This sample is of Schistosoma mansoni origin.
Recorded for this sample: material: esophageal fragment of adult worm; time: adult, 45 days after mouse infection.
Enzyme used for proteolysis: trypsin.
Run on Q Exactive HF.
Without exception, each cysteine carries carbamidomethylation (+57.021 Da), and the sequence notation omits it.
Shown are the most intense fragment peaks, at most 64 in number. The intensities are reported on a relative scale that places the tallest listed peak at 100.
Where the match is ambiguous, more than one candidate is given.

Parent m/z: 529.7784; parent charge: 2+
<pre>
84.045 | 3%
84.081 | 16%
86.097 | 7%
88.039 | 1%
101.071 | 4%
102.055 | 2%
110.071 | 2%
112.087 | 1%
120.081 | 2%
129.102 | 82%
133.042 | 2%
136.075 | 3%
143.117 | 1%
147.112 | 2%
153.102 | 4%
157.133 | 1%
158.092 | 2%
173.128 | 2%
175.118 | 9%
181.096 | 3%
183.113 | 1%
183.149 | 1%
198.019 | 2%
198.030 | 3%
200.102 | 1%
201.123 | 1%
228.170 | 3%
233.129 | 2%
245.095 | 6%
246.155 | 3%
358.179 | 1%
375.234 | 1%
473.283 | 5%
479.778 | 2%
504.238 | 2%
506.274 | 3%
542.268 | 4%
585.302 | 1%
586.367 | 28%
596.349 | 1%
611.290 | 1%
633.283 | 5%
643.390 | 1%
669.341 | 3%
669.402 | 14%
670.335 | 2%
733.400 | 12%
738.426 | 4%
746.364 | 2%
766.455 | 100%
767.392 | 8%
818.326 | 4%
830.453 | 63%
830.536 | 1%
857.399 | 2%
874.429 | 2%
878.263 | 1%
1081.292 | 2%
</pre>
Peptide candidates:
- LAQIEEEAR (0.90)
Mods: none; Formula: C44H75N13O17; Calculated mass: 1057.5404 Da; Intensity explained: 10%; Source protein: Epidermal growth factor receptor substrate 15-like 1 (A0A3Q0KST7); Stretches of unproven order: L1-A2
Assignments:
<pre>
84.045 | 3% imm(E-H2O)
84.081 | 16% ?
86.097 | 7% imm(L/I)
88.039 | 1% ?
101.071 | 4% imm(Q)
102.055 | 2% imm(E)
110.071 | 2% ?
112.087 | 1% imm(R-NH3)
120.081 | 2% ?
129.102 | 82% ?
133.042 | 2% ?
136.075 | 3% ?
143.117 | 1% ?
147.112 | 2% ?
153.102 | 4% ?
157.133 | 1% a2
158.092 | 2% y1-NH3
173.128 | 2% ?
175.118 | 9% y1
181.096 | 3% ?
183.113 | 1% ?
183.149 | 1% ?
198.019 | 2% ?
198.030 | 3% ?
200.102 | 1% ?
201.123 | 1% ?
228.170 | 3% ?
233.129 | 2% ?
245.095 | 6% ?
246.155 | 3% y2
358.179 | 1% ?
375.234 | 1% ?
473.283 | 5% ?
479.778 | 2% ?
504.238 | 2% y4
506.274 | 3% ?
542.268 | 4% ?
585.302 | 1% ?
586.367 | 28% ?
596.349 | 1% ?
611.290 | 1% ?
633.283 | 5% y5
643.390 | 1% ?
669.341 | 3% ?
669.402 | 14% ?
670.335 | 2% ?
733.400 | 12% ?
738.426 | 4% ?
746.364 | 2% y6
766.455 | 100% ?
767.392 | 8% ?
818.326 | 4% ?
830.453 | 63% ?
830.536 | 1% ?
857.399 | 2% y7-NH3
874.429 | 2% y7
878.263 | 1% ?
1081.292 | 2% ?
</pre>
Likely interfering peptide: RPSSNCDPYMVTR, charge 3, m/z 528.24; its peaks: 375.234 is y3 | 506.274 is y4 | 542.268 is b5 | 669.341 is y5